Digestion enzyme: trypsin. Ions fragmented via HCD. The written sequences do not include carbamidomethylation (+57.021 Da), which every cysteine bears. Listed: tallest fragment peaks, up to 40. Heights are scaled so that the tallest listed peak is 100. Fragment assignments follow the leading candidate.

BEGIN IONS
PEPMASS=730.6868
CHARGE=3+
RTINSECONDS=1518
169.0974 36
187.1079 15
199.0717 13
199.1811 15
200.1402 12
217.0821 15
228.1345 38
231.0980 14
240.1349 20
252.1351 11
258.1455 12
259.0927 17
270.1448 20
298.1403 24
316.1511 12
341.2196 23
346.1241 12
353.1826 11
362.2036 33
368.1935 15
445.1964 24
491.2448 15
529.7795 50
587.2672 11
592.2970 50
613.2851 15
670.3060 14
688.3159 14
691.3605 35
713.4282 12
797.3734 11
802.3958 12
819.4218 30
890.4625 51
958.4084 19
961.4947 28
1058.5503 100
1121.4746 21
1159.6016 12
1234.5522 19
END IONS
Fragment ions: 362.2036 -> y3+ +SQK, 491.2448 -> y4+ +E, 592.2970 -> y5+ +T, 691.3605 -> y6+ +V, 819.4218 -> y7+ +Q, 890.4625 -> y8+ +A, 961.4947 -> y9+ +A, 1058.5503 -> y10+ +P, 529.7795 -> y10++, 1159.6016 -> y11+ +T, 187.1079 -> b2+ +VS, 316.1511 -> b3+ +E, 445.1964 -> b4+ +E, 613.2851 -> b6+ +PA, 258.1455 -> y2-NH3+, 802.3958 -> y7-NH3+, 169.0974 -> b2-H2O+, 298.1403 -> b3-H2O+, 797.3734 -> b8-H2O+, 199.0717 -> int(SE-H2O), 200.1402 -> int(QV-CO), 217.0821 -> int(SE), 228.1345 -> int(QV), 231.0980 -> int(ET), 240.1349 -> int(PAA), 252.1351 -> int(PAT-H2O), 259.0927 -> int(EE), 270.1448 -> int(PAT), 346.1241 -> int(SEE), 368.1935 -> int(PAAQ), 587.2672 -> int(PATTSE)
Plausible peptides:
1. VSEEPATTSETPAAQVTESQK - high
Precursor mass error: +2.3 ppm | Explained intensity: 84% | Bonds covered: 13 of 20 | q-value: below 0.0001 | Neutral mass: 2189.039 Da | Order taken from the database: V1-S2, P5-A6, T7-E10, S19-K21